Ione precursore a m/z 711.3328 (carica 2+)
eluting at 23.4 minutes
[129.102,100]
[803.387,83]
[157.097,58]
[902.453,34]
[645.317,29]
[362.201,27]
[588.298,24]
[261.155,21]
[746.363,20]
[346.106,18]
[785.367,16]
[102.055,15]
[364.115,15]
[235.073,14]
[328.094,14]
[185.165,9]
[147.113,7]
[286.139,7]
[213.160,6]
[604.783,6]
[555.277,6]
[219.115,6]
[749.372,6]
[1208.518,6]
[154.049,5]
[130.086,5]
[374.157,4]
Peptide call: GVESM(+15.99)VGTGPETGGK, probability 99%
Mods: oxidation on M5 | Chemical formula: C57H96N16O24S | Precursor error: +0.4 ppm | Explained intensity: 89% | Bond coverage: 10 of 14 | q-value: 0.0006 | From protein: Uncharacterized protein (PANT1444_LOCUS3795, A0A7S0E4M1)
Annotated peaks: 102.055 is imm E | 129.102 is a2 | 130.086 is y1-17 | 147.113 is y1 | 157.097 is b2 | 235.073 is internal SM(+15.99) | 261.155 is y3 | 286.139 is b3 | 346.106 is internal ESM(+15.99)-18 | 362.201 is y4 | 364.115 is internal ESM(+15.99) | 555.277 is b6-64 | 588.298 is y6 | 645.317 is y7 | 746.363 is y8 | 785.367 is y9-18 | 803.387 is y9 | 902.453 is y10

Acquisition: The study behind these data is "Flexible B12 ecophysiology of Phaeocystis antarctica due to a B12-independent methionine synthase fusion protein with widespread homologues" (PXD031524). Origin (species): Phaeocystis antarctica. Proteins were digested with trypsin. Spectra from Q Exactive.